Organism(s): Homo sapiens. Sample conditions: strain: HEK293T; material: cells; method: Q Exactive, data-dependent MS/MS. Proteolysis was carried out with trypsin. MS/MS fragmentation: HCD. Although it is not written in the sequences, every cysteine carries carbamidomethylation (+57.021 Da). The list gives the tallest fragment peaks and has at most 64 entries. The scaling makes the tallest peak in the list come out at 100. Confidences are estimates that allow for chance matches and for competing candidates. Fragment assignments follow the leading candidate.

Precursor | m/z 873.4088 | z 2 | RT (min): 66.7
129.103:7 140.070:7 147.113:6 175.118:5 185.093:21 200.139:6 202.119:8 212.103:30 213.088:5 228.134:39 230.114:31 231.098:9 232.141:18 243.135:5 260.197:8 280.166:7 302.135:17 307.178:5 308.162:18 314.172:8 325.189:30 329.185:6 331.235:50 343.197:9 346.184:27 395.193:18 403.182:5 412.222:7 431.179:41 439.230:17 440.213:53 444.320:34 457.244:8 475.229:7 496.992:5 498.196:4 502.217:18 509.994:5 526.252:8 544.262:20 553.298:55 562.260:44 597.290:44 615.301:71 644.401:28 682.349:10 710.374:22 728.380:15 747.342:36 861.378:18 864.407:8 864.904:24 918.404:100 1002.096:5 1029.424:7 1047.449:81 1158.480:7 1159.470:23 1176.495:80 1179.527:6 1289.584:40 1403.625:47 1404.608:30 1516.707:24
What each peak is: 175.118 = y1 | 232.141 = y2 | 346.184 = y3 | 475.229 = y4 | 562.260 = y5 | 747.342 = y7 | 861.378 = y8 | 918.404 = y9 | 1047.449 = y10 | 1176.495 = y11 | 1289.584 = y12 | 1403.625 = y13 | 1516.707 = y14 | 230.114 = b2 | 343.197 = b3 | 457.244 = b4 | 1029.424 = y10-H2O | 1158.480 = y11-H2O | 1159.470 = y11-NH3 | 212.103 = b2-H2O | 213.088 = b2-NH3 | 325.189 = b3-H2O | 439.230 = b4-H2O | 440.213 = b4-NH3 | 553.298 = b5-NH3 | 682.349 = b6-NH3 | 202.119 = a2 | 864.407 = precursor-H2O++ | 864.904 = precursor-NH3++ | 200.139 = int LN-CO | 228.134 = int LN | 243.135 = int LE | 329.185 = int TLN
Top hit: QTLNLEEGNGQSENGR
Confidence: secure, 99%
Alternatives: none found
Mods: none; Molecular formula: C68H112N24O30; Calculated monoisotopic mass: 1744.7976 Da; Explained intensity: 62%; Backbone bonds with an ion: 13 of 15; Protein match: UDP-N-acetylglucosamine transferase subunit ALG13 (ALG13, Q9NP73); Location: 776-791; Species: Homo sapiens; Precursor neutral mass: 1744.803 Da